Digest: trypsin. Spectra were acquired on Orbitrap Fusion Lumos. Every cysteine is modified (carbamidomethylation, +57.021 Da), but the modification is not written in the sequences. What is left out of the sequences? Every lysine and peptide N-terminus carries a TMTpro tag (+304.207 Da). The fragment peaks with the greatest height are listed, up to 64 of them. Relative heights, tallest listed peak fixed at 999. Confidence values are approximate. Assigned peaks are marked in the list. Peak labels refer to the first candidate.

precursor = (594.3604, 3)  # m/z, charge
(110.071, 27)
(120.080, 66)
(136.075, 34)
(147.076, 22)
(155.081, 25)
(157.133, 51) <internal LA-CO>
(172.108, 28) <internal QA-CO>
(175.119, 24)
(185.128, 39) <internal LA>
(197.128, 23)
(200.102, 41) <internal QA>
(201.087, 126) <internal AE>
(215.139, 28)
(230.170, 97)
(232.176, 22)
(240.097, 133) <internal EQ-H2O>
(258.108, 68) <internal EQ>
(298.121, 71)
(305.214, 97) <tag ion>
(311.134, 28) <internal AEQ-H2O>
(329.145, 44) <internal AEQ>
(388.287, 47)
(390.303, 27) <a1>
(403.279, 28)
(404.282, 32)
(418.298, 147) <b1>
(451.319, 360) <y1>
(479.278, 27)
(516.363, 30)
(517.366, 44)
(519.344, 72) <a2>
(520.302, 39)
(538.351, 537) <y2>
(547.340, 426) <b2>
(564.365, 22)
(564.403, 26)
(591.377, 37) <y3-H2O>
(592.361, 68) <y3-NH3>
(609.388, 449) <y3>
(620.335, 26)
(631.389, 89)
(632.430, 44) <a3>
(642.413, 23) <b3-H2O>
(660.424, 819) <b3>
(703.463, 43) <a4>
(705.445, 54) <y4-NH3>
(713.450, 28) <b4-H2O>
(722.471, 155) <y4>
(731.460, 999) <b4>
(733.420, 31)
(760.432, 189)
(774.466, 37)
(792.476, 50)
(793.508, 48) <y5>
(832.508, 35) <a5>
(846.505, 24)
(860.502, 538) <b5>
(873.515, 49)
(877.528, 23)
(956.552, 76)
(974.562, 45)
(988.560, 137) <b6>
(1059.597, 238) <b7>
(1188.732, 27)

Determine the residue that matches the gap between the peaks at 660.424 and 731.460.
The spacing of 71.036 matches alanine (A), whose residue mass is 71.037.

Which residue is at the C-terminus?
That is lysine (K).

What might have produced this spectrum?
LELAEQALASK, 99%

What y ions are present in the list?
y1, y2, y3, y4 and y5.

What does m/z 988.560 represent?
The peak at m/z 988.560 is assigned to b6, which represents the first 6 residues (LELAEQ), charge 1+.

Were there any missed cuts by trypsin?
Missed sites: 0.